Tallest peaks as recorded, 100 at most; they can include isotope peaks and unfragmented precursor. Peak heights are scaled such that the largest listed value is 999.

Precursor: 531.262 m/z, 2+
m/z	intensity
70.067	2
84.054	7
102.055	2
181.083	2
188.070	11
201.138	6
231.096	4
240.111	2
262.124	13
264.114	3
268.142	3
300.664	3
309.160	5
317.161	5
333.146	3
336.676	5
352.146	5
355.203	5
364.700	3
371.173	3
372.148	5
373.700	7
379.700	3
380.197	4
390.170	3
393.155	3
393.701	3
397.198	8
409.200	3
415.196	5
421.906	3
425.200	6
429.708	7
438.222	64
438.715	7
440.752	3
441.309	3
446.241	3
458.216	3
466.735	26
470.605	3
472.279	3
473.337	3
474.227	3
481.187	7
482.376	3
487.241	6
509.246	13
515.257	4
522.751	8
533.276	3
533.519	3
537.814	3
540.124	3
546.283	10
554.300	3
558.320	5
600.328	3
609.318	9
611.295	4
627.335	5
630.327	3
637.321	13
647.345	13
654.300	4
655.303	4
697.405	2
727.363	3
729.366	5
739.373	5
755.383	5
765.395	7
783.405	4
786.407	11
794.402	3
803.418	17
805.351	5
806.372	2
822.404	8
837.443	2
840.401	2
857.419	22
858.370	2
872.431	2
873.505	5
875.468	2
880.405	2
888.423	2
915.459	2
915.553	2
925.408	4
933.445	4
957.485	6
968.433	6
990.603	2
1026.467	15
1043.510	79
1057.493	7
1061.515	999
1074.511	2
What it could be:
  EERTRQGW - high
Share of listed intensity explained: 68%
Bonds covered: 6 of 7
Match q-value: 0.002
Order not shown by the fragments: Q6-G7
Fragment ions: {"1061.515": "parent", "466.735": "y7 2+", "857.419": "b7", "803.418": "y6", "786.407": "y6-NH3", "546.283": "y4", "522.751": "parent-NH3 2+", "415.196": "b3", "336.676": "b5 2+", "231.096": "a2", "393.701": "y6-NH3 2+", "390.170": "y3", "102.055": "a1", "915.459": "y7-NH3", "840.401": "b7-NH3"}

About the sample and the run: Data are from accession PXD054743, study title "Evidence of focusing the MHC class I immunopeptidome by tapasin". Sample organism: Homo sapiens. Experimental condition: strain: LCL 721.220; material: B-lymphoblast cell line; genotype: HLA-B*44:02 with tapasin; extract: MHC class I immunoaffinity purified peptides, acid eluted; fraction: 7. Digestion protocol: none (no protease). For these measurements the instrument was TripleTOF 5600.